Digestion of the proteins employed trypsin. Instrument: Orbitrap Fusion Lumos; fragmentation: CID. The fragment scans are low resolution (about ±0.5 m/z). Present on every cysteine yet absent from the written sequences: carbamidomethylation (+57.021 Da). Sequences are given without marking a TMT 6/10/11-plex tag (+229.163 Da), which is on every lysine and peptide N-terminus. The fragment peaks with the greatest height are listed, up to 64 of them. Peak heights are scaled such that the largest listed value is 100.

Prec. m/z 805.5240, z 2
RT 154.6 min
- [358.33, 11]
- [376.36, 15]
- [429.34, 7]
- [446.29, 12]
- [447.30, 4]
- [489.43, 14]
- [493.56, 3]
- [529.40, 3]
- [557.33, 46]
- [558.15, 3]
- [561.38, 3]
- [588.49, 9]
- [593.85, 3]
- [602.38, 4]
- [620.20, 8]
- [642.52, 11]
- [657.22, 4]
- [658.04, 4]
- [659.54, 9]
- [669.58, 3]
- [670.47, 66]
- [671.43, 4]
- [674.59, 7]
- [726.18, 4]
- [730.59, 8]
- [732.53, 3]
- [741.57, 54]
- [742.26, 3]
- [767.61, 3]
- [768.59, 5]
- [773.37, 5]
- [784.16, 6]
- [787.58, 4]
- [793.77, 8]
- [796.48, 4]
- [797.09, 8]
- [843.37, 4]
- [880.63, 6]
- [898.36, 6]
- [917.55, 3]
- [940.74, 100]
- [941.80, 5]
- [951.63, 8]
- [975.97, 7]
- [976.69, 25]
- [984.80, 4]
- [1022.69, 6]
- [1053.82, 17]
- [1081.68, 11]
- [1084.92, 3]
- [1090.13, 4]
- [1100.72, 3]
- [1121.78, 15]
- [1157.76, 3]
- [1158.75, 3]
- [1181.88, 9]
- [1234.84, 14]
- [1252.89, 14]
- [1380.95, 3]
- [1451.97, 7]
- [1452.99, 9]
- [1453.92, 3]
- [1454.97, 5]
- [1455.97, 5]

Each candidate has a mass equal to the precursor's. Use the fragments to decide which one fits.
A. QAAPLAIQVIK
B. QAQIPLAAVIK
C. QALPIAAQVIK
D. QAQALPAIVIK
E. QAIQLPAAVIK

B.

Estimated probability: 0.99
Peaks accounted for:
y7 940.74
b4 670.47
b3 557.33
y8 1053.82
y1 376.36
b9 1121.78
y2 489.43
y10 1252.89
b10 1234.84
a4 or y4-NH3 642.52
b1 358.33
y4 659.54
y3 588.49
y9 1181.88
b7 951.63
y5 730.59
b2 429.34
b8 1022.69
b6 880.63
y7+i 941.80
b4+i 671.43
b5 767.61
a3 529.40
b3+i 558.15